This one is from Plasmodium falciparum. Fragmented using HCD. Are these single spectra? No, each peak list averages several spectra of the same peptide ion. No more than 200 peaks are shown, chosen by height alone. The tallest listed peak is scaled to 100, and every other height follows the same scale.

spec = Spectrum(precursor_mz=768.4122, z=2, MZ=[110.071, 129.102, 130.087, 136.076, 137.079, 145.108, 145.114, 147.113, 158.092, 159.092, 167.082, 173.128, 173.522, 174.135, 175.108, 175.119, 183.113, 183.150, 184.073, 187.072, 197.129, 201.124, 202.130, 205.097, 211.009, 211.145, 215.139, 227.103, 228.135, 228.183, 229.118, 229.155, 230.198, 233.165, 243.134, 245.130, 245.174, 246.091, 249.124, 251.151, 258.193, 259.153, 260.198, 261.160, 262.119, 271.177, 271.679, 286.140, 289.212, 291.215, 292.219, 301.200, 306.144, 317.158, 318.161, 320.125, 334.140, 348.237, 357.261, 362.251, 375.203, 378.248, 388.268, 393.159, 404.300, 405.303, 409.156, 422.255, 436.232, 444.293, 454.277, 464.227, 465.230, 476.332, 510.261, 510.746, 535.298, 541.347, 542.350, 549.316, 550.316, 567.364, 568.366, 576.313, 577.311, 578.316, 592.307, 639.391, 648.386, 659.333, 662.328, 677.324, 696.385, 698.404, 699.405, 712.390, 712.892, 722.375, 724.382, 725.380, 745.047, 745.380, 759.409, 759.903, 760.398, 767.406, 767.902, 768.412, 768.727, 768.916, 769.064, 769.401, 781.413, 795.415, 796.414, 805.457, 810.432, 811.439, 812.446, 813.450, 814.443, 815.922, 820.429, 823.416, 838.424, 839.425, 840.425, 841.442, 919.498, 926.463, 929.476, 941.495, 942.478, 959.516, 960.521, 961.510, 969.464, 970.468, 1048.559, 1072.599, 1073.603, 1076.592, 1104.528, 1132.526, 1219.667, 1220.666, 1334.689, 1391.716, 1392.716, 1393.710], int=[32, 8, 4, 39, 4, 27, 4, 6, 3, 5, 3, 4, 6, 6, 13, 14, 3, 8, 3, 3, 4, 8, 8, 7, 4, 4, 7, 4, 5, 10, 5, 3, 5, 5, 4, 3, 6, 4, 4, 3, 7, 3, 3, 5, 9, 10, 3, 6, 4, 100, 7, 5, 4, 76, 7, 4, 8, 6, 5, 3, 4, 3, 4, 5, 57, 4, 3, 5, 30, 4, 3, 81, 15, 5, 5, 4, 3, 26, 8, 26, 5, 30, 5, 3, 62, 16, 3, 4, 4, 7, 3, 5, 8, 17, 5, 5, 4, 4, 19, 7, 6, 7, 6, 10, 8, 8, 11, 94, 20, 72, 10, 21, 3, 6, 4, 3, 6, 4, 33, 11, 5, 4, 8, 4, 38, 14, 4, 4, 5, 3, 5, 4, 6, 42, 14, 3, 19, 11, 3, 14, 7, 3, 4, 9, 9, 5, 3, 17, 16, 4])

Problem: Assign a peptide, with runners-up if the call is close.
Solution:
* (itraq4)-GDFLFNMYLK(itraq4): 99%

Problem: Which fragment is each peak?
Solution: immonium Y (136.08) | immonium Y iso1 (137.08) | cleaved tag (145.11) | a1 (174.14) | b1 (202.13) | internal-FL-CO (233.17) | internal-NM (246.09) | internal-FL (261.16) | internal-FN (262.12) | y1 (291.22) | y1 iso1 (292.22) | b2 (317.16) | b2 iso1 (318.16) | internal-LFN (375.20) | internal-FNM (393.16) | y2 (404.30) | y2 iso1 (405.30) | internal-NMY (409.16) | a3 (436.23) | b3 (464.23) | b3 iso1 (465.23) | a4 (549.32) | a4 iso1 (550.32) | y3 (567.36) | y3 iso1 (568.37) | b4 (577.31) | b4 iso1 (578.32) | y9-NH3^2 (659.33) | a5 (696.39) | y4 (698.40) | y4 iso1 (699.41) | b5 (724.38) | b5 iso1 (725.38) | prec-H2O^2 (759.41) | prec-NH3^2 (759.90) | prec-NH3^2 iso1 (760.40) | prec^2 (768.41) | prec^2 iso1 (768.92) | y5-NH3 (795.42) | y5-NH3 iso1 (796.41) | a6 (810.43) | a6 iso1 (811.44) | y5 (812.45) | y5 iso1 (813.45) | y5 iso2 (814.44) | b6 (838.42) | b6 iso1 (839.43) | b6 iso2 (840.43) | b6 iso3 (841.44) | y6 (959.52) | y6 iso1 (960.52) | y6 iso2 (961.51) | b7 (969.46) | b7 iso1 (970.47) | y7 (1072.60) | y7 iso1 (1073.60) | a8 (1104.53) | b8 (1132.53) | y8 (1219.67) | y8 iso1 (1220.67) | y9 (1334.69)

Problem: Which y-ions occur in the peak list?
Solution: y1, y2, y3, y4, y5, y6, y7, y8 and y9.

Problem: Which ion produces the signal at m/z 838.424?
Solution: Peak at m/z 838.424, assigned b6: the first 6 residues (GDFLFN), charge 1+.